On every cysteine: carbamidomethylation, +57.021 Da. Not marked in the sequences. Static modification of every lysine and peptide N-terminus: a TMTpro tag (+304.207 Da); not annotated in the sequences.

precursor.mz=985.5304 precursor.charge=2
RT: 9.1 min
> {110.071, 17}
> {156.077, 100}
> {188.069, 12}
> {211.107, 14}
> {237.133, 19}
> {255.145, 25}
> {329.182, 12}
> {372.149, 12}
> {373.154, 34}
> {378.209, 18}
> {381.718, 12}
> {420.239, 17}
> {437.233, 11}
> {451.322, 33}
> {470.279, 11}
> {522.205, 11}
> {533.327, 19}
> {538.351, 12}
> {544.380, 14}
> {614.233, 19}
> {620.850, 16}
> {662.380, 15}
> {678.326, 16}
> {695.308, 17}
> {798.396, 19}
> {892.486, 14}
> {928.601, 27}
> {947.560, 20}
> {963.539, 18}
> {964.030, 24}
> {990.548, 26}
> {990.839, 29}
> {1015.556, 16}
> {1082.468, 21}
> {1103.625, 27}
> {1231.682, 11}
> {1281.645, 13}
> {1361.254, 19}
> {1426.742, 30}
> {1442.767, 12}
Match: DLETQVIQLNEQVH (confidence 99%)
Calculated mass: 1969.0441 Da; Error: +1.1 ppm; Stretches of unproven order: E3-V6, L9-Q12
Labelled peaks: 156.08 y(1) | 1103.63 b(7) | 990.55 b(6) | 255.15 y(2) | 237.13 y(2)-H2O | 533.33 b(2) | 110.07 imm(H) | 420.24 b(1) | 372.15 int NEQ | 329.18 int TQV | 1231.68 b(8)

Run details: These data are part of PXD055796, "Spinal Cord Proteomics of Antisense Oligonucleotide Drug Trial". The origin of the sample is Homo sapiens. Experimental condition: run type: fraction series; material: spinal cord tissue; extract: high-pH reversed-phase peptide fraction; fraction: 54. The enzyme used for digestion was trypsin. Acquisition: HCD on Orbitrap Astral.